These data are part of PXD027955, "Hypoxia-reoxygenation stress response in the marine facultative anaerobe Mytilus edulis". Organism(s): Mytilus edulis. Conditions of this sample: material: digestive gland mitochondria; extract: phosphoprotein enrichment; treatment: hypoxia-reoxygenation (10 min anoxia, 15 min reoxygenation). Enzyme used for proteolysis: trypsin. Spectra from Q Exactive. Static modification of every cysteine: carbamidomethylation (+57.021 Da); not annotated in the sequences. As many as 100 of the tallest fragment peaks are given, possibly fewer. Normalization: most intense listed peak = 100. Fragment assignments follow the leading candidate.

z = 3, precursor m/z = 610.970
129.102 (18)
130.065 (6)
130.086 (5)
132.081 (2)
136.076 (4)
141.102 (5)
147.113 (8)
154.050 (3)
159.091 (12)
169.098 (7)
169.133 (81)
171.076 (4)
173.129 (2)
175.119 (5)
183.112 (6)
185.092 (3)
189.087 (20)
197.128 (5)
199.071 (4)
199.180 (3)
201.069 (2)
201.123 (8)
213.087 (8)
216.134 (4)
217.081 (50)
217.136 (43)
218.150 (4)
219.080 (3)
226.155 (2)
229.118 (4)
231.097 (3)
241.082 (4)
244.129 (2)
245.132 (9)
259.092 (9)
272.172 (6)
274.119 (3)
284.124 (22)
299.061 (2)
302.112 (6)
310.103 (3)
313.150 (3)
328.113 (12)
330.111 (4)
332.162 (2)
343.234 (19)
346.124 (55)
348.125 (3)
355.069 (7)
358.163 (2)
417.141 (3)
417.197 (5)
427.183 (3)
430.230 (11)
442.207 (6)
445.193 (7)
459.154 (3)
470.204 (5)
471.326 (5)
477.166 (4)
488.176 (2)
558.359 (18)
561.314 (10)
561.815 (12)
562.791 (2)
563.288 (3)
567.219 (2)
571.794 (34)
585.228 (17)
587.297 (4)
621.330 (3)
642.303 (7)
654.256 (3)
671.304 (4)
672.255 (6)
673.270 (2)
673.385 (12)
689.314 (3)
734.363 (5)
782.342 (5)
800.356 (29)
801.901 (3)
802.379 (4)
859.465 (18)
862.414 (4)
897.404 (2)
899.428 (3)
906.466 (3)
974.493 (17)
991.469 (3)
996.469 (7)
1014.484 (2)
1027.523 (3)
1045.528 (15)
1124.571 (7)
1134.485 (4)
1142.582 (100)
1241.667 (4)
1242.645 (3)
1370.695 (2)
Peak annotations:
147.113	y1 +K
343.234	y3 +PV
471.326	y4 +K
558.359	y5 +S
673.385	y6 +D
859.465	y7 +W
974.493	y8 +D
1045.528	y9 +A
1142.582	y10 +P
571.794	y10++
621.330	y11++ +V
1370.695	y12 +E
245.132	b2 +LM
332.162	b3 +S
689.314	b6 +EEV
129.102	y1-H2O
130.086	y1-NH3
1027.523	y9-H2O
1124.571	y10-H2O
562.791	y10-H2O++
671.304	b6-H2O
217.136	a2
284.124	PAD internal
328.113	SEE-H2O internal
330.111	MSE-H2O internal
346.124	SEE internal
348.125	MSE internal
358.163	EEV internal
417.141	DWD internal
445.193	SEEV internal
470.204	PADW internal
477.166	MSEE internal
488.176	ADWD internal
585.228	PADWD internal
159.091	Imm-W
563.288	y10-H2O++ isotope
Plausible peptides:
- LMSEEVPADWDSKPVK (secure, 99%)
Mods: none
Chemical formula: C81H127N19O27S
Calculated mass: 1829.8870 Da
Bonds covered: 13 of 15
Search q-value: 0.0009
Source protein: Protein disulfide-isomerase (MEDL_49254, A0A8S3TYR7)
Protein's organism: Mytilus edulis
Precursor neutral mass: 1829.888 Da
Cleavage: one end was not made by the enzyme